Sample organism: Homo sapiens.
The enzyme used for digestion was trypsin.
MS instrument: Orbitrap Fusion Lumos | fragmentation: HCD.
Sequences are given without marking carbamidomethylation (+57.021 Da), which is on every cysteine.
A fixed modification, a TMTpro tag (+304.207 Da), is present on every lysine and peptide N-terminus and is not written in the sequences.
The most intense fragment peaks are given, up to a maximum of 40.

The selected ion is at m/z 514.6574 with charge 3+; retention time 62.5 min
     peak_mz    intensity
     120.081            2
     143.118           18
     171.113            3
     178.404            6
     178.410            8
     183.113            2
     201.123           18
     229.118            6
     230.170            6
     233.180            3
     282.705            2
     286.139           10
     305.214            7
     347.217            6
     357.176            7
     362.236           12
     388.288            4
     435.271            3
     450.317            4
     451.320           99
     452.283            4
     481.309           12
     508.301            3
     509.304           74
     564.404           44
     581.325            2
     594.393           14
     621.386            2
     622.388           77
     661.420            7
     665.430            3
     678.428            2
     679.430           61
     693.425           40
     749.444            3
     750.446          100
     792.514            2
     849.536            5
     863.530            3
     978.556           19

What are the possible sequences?
GFIAGIDLK
How sure: almost certain
Lower-ranked matches: none

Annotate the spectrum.
120.081 is F immonium; 143.118 is internal GI-CO; 171.113 is internal GI; 201.123 is internal ID-CO; 229.118 is internal ID; 282.705 is y2²⁺; 286.139 is internal GID; 305.214 is tag ion; 357.176 is internal AGID; 362.236 is b1; 451.320 is y1; 481.309 is a2; 509.304 is b2; 564.404 is y2; 594.393 is a3; 622.388 is b3; 661.420 is y3-H2O; 665.430 is a4; 679.430 is y3; 693.425 is b4; 750.446 is b5; 792.514 is y4; 849.536 is y5; 863.530 is b6; 978.556 is b7

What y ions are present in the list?
y1, y2, y3, y4 and y5.

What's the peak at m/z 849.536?
At m/z 849.536: y5, corresponding to the last 5 residues (GIDLK), charge 1+.